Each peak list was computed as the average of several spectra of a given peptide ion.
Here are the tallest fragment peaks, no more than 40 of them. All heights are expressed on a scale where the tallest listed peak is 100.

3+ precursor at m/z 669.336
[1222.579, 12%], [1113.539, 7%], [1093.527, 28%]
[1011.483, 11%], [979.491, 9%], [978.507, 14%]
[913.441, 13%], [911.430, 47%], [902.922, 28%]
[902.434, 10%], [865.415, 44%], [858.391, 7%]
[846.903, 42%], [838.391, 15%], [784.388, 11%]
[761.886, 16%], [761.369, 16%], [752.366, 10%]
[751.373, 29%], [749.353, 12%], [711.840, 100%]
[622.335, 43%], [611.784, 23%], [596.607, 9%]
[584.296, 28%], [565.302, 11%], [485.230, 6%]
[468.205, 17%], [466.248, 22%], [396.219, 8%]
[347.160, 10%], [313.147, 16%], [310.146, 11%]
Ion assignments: 310.146 = y3 +PGH, 466.248 = y4 +R, 565.302 = y5 +V, 622.335 = y6 +G, 751.373 = y7 +E, 865.415 = y8 +N, 978.507 = y9 +L, 1093.527 = y10 +D, 1222.579 = y11 +E, 611.784 = y11²⁺, 711.840 = y13²⁺ +SL, 761.369 = y14²⁺ +V, 846.903 = y16²⁺ +GN, 911.430 = y17²⁺ +E, 485.230 = b5, 584.296 = b6 +V, 913.441 = b9 +SLE, 752.366 = y14-H2O²⁺, 838.391 = y16-NH3²⁺, 902.434 = y17-H2O²⁺, 902.922 = y17-NH3²⁺, 468.205 = b5-NH3
Best candidate: ALEGNVSLEDLNEGVRPGH (confidence 0.99)
Calculated monoisotopic mass: 2004.9865 Da; Order taken from the database: A1-L2, G4-N5, S7-L8, P17-H19

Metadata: This one is from Zea mays. Fragmentation = CID.